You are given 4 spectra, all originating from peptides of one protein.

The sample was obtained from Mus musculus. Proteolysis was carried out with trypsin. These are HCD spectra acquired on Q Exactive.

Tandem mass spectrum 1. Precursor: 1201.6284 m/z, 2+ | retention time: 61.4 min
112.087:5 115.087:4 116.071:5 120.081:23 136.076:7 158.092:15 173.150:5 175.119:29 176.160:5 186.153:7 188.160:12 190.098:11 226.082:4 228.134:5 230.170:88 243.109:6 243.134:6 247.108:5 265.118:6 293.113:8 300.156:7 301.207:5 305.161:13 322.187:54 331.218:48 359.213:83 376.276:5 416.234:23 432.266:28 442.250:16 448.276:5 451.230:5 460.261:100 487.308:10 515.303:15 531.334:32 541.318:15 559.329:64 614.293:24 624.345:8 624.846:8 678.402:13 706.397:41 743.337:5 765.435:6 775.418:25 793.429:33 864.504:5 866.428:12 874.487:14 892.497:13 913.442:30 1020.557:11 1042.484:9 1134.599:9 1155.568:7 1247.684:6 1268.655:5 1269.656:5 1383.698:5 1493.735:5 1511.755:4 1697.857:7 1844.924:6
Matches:
* [TMT6plex]-ETVFSVQNLIEGLEYEFR 99%
Interpreted peaks:
ion	m/z
y1 +R	175.119
y2 +F	322.187
y3 +E	451.230
y4 +Y	614.293
y5 +E	743.337
y7 +GL	913.442
y8 +E	1042.484
y9 +I	1155.568
y10 +L	1268.655
b1 +[TMT6plex]-E	359.213
b2 +T	460.261
b3 +V	559.329
b4 +F	706.397
b5 +S	793.429
b6 +V	892.497
b7 +Q	1020.557
b8 +N	1134.599
b9 +L	1247.684
y1-NH3	158.092
y2-NH3	305.161
y12-NH3	1493.735
b2-H2O	442.250
b3-H2O	541.318
b5-H2O	775.418
b6-H2O	874.487
a1	331.218
a2	432.266
a3	531.334
a4	678.402
a5	765.435
a6	864.504
internal VQ	228.134
internal QN	243.109
internal IE	243.134
internal EY-CO	265.118
internal EY	293.113
internal IEG	300.156
immonium R-NH3	112.087
immonium F	120.081
immonium Y	136.076
intact tag	230.170
y10 iso1	1269.656

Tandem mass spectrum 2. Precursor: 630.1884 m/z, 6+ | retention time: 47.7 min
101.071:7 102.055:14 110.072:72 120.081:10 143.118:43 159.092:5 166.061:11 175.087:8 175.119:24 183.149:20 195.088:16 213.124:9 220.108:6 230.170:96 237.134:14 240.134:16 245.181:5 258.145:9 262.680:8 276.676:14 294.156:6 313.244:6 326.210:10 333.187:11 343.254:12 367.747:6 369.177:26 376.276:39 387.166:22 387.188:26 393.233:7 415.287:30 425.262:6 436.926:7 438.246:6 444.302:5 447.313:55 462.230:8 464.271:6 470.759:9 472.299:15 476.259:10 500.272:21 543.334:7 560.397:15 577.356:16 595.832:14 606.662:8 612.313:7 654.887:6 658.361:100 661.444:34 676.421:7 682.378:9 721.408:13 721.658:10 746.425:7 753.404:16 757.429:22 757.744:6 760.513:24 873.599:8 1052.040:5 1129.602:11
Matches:
* [TMT6plex]-LEADVHGK[TMT6plex]PLPTIEWLRGDK[TMT6plex]EIEESAR 99%
Interpreted peaks:
ion	m/z
y1 +R	175.119
y3 +SA	333.187
y4 +E	462.230
y8(2+)	595.832
y13(3+)	606.662
y17(2+)	1129.602
y17(3+)	753.404
b1 +[TMT6plex]-L	343.254
b2 +E	472.299
b3 +A	543.334
b4 +D	658.361
b5 +V	757.429
b7(2+) +HG	476.259
b8(2+) +K[TMT6plex]	654.887
b8(3+)	436.926
a2	444.302
internal VHG	294.156
immonium E	102.055
immonium H	110.072
immonium W	159.092
intact tag	230.170

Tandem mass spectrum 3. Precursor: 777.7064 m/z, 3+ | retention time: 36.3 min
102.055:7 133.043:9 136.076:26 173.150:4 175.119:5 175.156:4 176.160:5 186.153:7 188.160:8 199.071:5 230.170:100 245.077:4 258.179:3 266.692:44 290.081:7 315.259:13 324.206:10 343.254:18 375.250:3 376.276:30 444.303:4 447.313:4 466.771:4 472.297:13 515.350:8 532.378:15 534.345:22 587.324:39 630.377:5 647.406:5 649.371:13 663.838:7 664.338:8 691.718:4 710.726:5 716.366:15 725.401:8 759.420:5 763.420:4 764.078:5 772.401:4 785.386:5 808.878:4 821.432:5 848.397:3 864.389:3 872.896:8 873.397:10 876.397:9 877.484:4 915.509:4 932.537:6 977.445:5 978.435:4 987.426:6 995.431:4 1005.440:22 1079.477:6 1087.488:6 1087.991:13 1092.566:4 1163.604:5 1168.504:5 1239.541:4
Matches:
* [TMT6plex]-LEDEC[Carbamidomethyl]EYAC[Carbamidomethyl]GVEDRK[TMT6plex] 99%
Interpreted peaks:
ion	m/z
y1 +K[TMT6plex]	376.276
y2 +R	532.378
y2(2+)	266.692
y3 +D	647.406
y3(2+)	324.206
y6 +GVE	932.537
y6(2+)	466.771
y7 +C[Carbamidomethyl]	1092.566
y8 +A	1163.604
y9(2+) +Y	663.838
y12(2+) +EC[Carbamidomethyl]E	872.896
b1 +[TMT6plex]-L	343.254
b2 +E	472.297
b3 +D	587.324
b4 +E	716.366
b5 +C[Carbamidomethyl]	876.397
b6 +E	1005.440
b7 +Y	1168.504
b8 +A	1239.541
y2-NH3	515.350
y2-NH3(2+)	258.179
y3-NH3	630.377
y4-NH3	759.420
y6-NH3	915.509
y12-NH3(2+)	864.389
b6-H2O	987.426
a1	315.259
a2	444.303
a5	848.397
a6	977.445
internal ED	245.077
internal EC[Carbamidomethyl]	290.081
immonium E	102.055
immonium C(cam)	133.043
immonium Y	136.076
intact tag	230.170
y9(2+) iso1	664.338
y12(2+) iso1	873.397

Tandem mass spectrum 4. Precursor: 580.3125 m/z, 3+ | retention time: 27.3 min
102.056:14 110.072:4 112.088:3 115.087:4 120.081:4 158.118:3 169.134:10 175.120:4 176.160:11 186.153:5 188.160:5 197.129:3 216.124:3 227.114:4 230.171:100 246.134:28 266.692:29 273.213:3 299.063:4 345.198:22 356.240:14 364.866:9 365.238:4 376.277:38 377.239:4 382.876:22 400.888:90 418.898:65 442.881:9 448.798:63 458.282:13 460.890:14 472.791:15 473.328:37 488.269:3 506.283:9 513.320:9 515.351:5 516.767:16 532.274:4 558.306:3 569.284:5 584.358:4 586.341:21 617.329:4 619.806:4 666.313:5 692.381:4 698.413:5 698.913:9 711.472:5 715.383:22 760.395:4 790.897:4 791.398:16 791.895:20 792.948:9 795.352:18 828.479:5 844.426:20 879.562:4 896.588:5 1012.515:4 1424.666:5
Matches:
* [TMT6plex]-FEC[Carbamidomethyl]EVSREPK[TMT6plex] 99%
Interpreted peaks:
ion	m/z
y1 +K[TMT6plex]	376.277
y2 +P	473.328
y6(2+)	472.791
y8(2+) +C[Carbamidomethyl]E	617.329
b1 +[TMT6plex]-F	377.239
b2 +E	506.283
b3 +C[Carbamidomethyl]	666.313
b4 +E	795.352
b7(2+) +VSR	569.284
y3-H2O	584.358
y5-NH3	828.479
b2-H2O	488.269
immonium E	102.056
immonium R-NH3	112.088
immonium F	120.081
intact tag	230.171

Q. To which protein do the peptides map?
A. Titin (Ttn, A2ASS6).